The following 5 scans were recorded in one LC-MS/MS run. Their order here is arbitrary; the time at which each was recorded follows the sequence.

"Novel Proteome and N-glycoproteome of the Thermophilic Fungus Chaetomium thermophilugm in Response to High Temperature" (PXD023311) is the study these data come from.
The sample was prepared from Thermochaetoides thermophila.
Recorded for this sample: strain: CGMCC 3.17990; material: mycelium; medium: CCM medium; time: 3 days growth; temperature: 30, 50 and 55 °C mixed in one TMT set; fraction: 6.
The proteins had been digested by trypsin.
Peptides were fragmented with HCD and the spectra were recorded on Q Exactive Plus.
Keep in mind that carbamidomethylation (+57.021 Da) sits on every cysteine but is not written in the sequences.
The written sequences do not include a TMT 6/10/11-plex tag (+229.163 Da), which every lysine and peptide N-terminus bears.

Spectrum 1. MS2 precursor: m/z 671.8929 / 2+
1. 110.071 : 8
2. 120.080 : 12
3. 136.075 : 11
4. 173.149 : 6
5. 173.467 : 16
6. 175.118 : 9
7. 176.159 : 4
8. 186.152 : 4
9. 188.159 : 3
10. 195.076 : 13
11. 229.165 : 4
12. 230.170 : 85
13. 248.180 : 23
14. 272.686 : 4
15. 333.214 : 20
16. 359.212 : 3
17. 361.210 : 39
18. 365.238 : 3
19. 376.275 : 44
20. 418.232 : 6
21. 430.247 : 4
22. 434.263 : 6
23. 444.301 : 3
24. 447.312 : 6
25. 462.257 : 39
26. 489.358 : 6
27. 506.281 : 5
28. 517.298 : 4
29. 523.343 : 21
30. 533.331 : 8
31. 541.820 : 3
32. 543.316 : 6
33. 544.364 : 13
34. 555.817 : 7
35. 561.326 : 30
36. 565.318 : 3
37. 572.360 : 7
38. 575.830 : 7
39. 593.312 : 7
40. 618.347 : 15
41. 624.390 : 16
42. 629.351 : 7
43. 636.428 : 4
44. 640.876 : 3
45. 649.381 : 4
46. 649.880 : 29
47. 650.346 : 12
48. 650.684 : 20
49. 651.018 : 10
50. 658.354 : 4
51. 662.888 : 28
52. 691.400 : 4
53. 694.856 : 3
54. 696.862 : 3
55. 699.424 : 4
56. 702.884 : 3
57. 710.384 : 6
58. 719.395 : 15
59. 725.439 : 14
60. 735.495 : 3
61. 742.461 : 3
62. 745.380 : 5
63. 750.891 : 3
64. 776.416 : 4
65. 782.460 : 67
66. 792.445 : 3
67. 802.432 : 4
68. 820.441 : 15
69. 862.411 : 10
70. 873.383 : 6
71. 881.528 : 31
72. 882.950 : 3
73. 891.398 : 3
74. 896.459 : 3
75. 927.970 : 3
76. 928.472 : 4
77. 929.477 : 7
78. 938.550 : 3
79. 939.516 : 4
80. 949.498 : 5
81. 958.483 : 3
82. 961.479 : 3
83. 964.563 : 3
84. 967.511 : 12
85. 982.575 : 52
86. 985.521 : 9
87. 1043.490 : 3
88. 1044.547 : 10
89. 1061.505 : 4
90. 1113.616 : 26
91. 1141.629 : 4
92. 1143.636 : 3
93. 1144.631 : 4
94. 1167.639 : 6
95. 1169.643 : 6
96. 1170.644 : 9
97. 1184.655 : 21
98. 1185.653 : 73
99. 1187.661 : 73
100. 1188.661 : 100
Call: MTVGTTFK
Chance of being right: 0.99
Fragment ions: 230.170 -> whole tag, 782.460 -> y_5, 982.575 -> y_7, 376.275 -> y_1, 361.210 -> b_1, 462.257 -> b_2, 881.528 -> y_6, 561.326 -> b_3, 662.888 -> precursor-18(2+), 523.343 -> y_2, 333.214 -> a_1, 624.390 -> y_3, 820.441 -> b_6, 719.395 -> b_5, 618.347 -> b_4, 725.439 -> y_4, 967.511 -> b_7, 120.080 -> Imm-F, 533.331 -> a_3, 434.263 -> a_2, 543.316 -> b_3-18, 949.498 -> b_7-18, 939.516 -> a_7, 802.432 -> b_6-18, 691.400 -> a_5, 792.445 -> a_6, 964.563 -> y_7-18
Retention time: 20.7 min

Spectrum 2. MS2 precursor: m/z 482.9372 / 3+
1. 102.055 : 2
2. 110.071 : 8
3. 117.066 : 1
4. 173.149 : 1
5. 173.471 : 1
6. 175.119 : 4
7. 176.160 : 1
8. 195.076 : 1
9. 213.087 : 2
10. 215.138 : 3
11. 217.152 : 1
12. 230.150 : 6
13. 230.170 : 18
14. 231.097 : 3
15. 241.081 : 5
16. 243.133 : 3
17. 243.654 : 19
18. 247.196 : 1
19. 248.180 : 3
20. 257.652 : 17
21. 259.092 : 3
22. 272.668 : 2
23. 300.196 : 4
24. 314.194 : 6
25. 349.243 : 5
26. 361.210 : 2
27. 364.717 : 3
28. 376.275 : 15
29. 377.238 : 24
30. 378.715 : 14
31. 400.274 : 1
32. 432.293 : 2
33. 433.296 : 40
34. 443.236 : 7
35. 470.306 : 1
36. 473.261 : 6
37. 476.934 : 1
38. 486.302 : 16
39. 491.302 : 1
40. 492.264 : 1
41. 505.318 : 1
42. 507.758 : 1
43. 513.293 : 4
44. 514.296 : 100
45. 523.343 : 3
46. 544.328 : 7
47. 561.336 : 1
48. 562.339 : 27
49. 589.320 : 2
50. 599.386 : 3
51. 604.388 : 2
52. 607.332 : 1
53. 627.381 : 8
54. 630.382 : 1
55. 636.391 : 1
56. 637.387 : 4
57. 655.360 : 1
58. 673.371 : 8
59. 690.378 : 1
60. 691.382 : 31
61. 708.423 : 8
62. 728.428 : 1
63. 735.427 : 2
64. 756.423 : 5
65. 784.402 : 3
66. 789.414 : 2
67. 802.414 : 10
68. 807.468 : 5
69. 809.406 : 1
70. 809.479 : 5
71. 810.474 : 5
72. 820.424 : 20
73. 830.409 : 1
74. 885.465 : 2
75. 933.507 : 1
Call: FHIEEEGK
Chance of being right: 0.99
Fragment ions: 514.296 -> b_2, 433.296 -> y_2, 691.382 -> y_4, 562.339 -> y_3, 377.238 -> b_1, 820.424 -> y_5, 230.170 -> whole tag, 257.652 -> b_2(2+), 486.302 -> a_2, 376.275 -> y_1, 378.715 -> b_4(2+), 802.414 -> y_5-18, 627.381 -> b_3, 673.371 -> y_4-18, 110.071 -> Imm-H, 544.328 -> y_3-18, 443.236 -> b_5(2+), 314.194 -> b_3(2+), 349.243 -> a_1, 241.081 -> internal EE-18, 756.423 -> b_4, 215.138 -> internal IE-28, 243.133 -> internal IE, 599.386 -> a_3, 231.097 -> internal EE-28, 259.092 -> internal EE, 272.668 -> y_3-18(2+), 102.055 -> Imm-E, 885.465 -> b_5, 476.934 -> precursor-18(3+), 507.758 -> b_6(2+), 217.152 -> y_2(2+), 933.507 -> y_6, 728.428 -> a_4
Retention time: 16.2 min

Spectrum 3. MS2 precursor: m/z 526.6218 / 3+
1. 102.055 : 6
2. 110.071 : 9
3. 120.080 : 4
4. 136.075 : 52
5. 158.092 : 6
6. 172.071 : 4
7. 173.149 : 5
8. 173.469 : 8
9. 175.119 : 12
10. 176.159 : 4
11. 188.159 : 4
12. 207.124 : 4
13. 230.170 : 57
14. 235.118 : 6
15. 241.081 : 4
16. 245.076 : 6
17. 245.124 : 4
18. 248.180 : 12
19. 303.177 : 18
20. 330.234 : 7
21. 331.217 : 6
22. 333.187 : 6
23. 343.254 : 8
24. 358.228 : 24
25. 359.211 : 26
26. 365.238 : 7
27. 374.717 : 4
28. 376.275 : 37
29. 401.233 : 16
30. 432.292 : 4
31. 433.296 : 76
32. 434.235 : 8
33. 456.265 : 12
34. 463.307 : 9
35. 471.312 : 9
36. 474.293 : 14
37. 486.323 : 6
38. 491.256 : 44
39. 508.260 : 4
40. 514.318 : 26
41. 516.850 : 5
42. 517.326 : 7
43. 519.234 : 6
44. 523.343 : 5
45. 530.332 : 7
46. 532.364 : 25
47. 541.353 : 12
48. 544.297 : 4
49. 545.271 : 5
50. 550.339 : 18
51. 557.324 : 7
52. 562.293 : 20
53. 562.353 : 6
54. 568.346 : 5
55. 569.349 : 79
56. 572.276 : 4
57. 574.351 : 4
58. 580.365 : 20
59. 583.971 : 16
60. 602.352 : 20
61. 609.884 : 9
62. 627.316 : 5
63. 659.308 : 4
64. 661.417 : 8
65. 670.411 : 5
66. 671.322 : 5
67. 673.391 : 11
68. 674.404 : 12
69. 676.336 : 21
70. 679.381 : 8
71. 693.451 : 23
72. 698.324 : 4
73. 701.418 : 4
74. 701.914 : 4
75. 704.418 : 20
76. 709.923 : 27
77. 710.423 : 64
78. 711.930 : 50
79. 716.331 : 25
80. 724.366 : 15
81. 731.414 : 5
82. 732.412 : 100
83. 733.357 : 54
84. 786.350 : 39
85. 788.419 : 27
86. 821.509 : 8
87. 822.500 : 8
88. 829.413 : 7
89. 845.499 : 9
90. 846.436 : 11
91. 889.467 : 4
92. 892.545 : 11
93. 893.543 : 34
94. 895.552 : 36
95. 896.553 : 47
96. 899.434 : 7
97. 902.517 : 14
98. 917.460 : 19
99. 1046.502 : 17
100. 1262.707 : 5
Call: EPLYLGNAGTASR
Chance of being right: 0.99
Fragment ions: 732.412 -> b_4, 569.349 -> b_3, 230.170 -> whole tag, 733.357 -> y_8, 136.075 -> Imm-Y, 491.256 -> y_5, 359.211 -> b_1, 716.331 -> y_8-17, 676.336 -> y_7, 562.293 -> y_6, 704.418 -> a_4, 902.517 -> b_6, 175.119 -> y_1, 541.353 -> a_3, 456.265 -> b_2, 846.436 -> y_9, 845.499 -> b_5, 434.235 -> y_4, 829.413 -> y_9-17, 333.187 -> y_3, 102.055 -> Imm-E, 331.217 -> a_1, 158.092 -> y_1-17, 545.271 -> y_6-17, 659.308 -> y_7-17, 245.124 -> y_2-17
Probable second peptide in the scan: YDYDIESSK, 3+, precursor 526.61. Ions: 376.275 -> y_1, 463.307 -> y_2, 508.260 -> b_2, 550.339 -> y_3, 671.322 -> b_3, 679.381 -> y_4, 786.350 -> b_4, 899.434 -> b_5
Retention time: 18.9 min

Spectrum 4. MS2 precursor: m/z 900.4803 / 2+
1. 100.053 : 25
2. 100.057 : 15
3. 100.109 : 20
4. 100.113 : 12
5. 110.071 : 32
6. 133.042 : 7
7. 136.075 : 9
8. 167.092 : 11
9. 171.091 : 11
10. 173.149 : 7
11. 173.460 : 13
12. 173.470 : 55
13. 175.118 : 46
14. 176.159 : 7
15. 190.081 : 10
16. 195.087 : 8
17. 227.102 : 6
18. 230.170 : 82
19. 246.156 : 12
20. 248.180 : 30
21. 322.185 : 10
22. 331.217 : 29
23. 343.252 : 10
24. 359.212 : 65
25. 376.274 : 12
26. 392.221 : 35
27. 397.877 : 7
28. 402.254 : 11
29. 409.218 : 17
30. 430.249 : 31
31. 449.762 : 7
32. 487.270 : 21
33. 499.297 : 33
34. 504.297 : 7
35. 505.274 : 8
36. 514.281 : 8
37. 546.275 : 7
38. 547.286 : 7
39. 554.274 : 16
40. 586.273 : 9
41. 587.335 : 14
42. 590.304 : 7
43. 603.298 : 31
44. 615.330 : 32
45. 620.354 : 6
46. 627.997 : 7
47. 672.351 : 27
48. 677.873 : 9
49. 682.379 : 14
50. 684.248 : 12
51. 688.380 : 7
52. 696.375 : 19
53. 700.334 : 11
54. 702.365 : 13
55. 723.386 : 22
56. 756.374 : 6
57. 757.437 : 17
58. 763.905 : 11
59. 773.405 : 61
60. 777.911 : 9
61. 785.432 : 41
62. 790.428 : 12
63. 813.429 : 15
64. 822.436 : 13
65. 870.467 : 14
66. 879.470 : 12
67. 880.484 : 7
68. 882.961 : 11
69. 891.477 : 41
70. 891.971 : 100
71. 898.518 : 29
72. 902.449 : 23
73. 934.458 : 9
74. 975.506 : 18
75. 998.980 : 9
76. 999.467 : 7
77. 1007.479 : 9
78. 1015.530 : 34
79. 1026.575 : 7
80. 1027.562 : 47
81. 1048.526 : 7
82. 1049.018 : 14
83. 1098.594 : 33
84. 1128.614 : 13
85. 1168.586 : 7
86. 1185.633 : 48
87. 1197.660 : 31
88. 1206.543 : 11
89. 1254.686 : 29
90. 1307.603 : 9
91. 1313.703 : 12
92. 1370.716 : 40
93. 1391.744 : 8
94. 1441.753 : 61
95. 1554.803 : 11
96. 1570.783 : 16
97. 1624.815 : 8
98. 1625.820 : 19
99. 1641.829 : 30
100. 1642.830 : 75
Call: EAGQGLLEAVGHYAR
Chance of being right: 0.99
Fragment ions: 891.971 -> precursor-17(2+), 230.170 -> whole tag, 359.212 -> b_1, 1441.753 -> y_14, 773.405 -> y_7, 1185.633 -> y_11, 1027.562 -> b_8, 175.118 -> y_1, 891.477 -> precursor-18(2+), 785.432 -> b_6, 1370.716 -> y_13, 1015.530 -> y_9, 1098.594 -> b_9, 615.330 -> b_4, 110.071 -> Imm-H, 603.298 -> y_5, 430.249 -> b_2, 1197.660 -> b_10, 1254.686 -> b_11, 898.518 -> b_7, 331.217 -> a_1, 672.351 -> b_5, 902.449 -> y_8, 487.270 -> b_3, 696.375 -> b_12(2+), 757.437 -> a_6, 409.218 -> y_3, 813.429 -> b_14(2+), 587.335 -> a_4, 702.365 -> y_6, 1128.614 -> y_10, 1313.703 -> y_12, 246.156 -> y_2, 167.092 -> internal GH-28, 1554.803 -> b_13, 402.254 -> a_2, 777.911 -> b_13(2+), 586.273 -> y_5-17, 136.075 -> Imm-Y, 1391.744 -> b_12, 195.087 -> internal GH, 546.275 -> y_4, 756.374 -> y_7-17
Retention time: 24.6 min

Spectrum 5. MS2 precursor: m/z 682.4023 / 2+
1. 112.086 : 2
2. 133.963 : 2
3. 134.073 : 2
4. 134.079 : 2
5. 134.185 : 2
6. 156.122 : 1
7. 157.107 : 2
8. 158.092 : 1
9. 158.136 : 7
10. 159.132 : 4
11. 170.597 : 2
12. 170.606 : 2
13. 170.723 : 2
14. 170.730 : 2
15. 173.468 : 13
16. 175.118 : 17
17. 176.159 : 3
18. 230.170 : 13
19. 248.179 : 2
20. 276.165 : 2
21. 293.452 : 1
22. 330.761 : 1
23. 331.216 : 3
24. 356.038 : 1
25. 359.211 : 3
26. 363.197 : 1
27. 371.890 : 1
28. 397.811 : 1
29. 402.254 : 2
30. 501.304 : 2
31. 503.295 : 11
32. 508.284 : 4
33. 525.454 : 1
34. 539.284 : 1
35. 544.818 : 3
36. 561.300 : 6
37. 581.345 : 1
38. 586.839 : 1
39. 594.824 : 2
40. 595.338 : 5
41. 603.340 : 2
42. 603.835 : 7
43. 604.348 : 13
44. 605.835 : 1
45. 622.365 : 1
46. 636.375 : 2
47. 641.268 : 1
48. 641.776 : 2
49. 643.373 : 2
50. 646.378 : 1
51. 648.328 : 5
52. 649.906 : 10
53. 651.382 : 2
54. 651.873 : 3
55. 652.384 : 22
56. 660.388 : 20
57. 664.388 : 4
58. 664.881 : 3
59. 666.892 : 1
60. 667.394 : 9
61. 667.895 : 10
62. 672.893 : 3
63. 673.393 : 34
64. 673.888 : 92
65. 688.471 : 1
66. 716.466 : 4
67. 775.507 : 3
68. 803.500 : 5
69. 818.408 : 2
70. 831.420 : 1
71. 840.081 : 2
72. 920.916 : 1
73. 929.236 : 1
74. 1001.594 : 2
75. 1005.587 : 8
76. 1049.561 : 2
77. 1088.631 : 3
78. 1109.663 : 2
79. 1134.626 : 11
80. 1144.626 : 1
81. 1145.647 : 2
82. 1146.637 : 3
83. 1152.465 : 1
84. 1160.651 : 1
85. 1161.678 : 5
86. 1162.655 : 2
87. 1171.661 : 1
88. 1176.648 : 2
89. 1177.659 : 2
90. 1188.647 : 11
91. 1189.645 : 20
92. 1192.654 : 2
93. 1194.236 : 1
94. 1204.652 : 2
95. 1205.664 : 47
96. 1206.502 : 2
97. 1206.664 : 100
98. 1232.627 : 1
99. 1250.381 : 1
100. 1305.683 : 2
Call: EKSPTSTR
Chance of being right: 0.99
Fragment ions: 673.888 -> precursor-17(2+), 673.393 -> precursor-18(2+), 175.118 -> y_1, 230.170 -> whole tag, 503.295 -> y_7(2+), 1005.587 -> y_7, 561.300 -> y_5, 648.328 -> y_6, 803.500 -> b_3, 595.338 -> b_7(2+), 716.466 -> b_2, 544.818 -> b_6(2+), 331.216 -> a_1, 359.211 -> b_1, 1088.631 -> b_6, 775.507 -> a_3, 1001.594 -> b_5, 276.165 -> y_2, 157.107 -> y_1-18, 501.304 -> b_5(2+), 112.086 -> Imm-R-17, 688.471 -> a_2, 1171.661 -> b_7-18, 158.092 -> y_1-17, 363.197 -> y_3
Retention time: 6.3 min